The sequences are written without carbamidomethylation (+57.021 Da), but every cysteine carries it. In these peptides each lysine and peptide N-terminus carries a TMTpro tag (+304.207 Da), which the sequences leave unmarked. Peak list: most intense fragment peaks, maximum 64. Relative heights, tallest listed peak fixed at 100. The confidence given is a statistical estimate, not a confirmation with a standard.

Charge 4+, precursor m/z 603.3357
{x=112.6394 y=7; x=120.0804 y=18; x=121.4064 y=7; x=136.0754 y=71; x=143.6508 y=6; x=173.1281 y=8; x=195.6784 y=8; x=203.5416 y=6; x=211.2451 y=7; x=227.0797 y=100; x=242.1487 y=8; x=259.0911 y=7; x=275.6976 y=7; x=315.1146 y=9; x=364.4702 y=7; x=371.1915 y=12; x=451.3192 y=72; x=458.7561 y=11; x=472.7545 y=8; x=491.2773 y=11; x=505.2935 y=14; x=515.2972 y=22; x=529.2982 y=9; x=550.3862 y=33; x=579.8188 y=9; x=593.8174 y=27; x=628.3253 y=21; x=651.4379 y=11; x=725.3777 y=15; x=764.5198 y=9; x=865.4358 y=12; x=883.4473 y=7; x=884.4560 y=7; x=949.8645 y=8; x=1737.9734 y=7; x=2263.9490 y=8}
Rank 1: EAYGASYVLQEMLTVK
Confidence: probable
Theoretical neutral mass: 2409.3111 Da; Explained intensity: 46%; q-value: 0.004; Peptide ends: one end was not made by the enzyme; Stretches of unproven order: E1-A2, Y3-G4, A5-S6, Y7-M12
Explained peaks:
m/z 451.3192: y_1
m/z 136.0754: Y immonium
m/z 550.3862: y_2
m/z 725.3777: b_4
m/z 505.2935: b_2
m/z 371.1915: internal LQE
m/z 865.4358: b_6-18
m/z 651.4379: y_3
m/z 764.5198: y_4
m/z 242.1487: internal LQ
m/z 884.4560: b_6+i
m/z 275.6976: y_2(2+)
m/z 883.4473: b_6

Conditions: Enzymatic digestion was performed using trypsin. The experiment used Orbitrap Exploris 480 as its mass spectrometer. Where isotope peaks gave a fragment's charge, it was converted to its singly charged m/z.